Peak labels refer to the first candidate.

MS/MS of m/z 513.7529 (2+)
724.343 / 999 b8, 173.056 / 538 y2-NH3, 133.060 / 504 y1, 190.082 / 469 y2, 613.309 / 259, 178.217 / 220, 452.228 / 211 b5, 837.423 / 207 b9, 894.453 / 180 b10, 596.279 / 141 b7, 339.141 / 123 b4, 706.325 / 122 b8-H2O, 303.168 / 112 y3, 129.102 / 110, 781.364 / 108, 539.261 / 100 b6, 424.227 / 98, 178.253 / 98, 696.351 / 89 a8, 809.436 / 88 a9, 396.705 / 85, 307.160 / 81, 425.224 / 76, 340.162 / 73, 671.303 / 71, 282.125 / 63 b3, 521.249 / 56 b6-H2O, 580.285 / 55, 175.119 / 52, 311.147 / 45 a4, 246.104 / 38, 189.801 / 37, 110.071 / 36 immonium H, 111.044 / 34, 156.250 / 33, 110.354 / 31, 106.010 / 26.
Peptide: GSHGLSGQIGN
Conf.: very strong
Modifications: none | Chemical formula: C41H67N15O16 | Monoisotopic mass: 1025.4890 Da | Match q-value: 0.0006 | Observed mass: 1025.491 Da | Termini: one end was not made by the enzyme | Order not fixed by the main ion series: G1-H3

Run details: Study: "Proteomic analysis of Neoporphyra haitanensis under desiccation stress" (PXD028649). The biological source of the sample is Pyropia haitanensis. Sample conditions: material: thalli; treatment: hydrated (control). For digestion, trypsin was used. The measurements used Orbitrap Fusion Lumos as the mass spectrometer and HCD for fragmentation.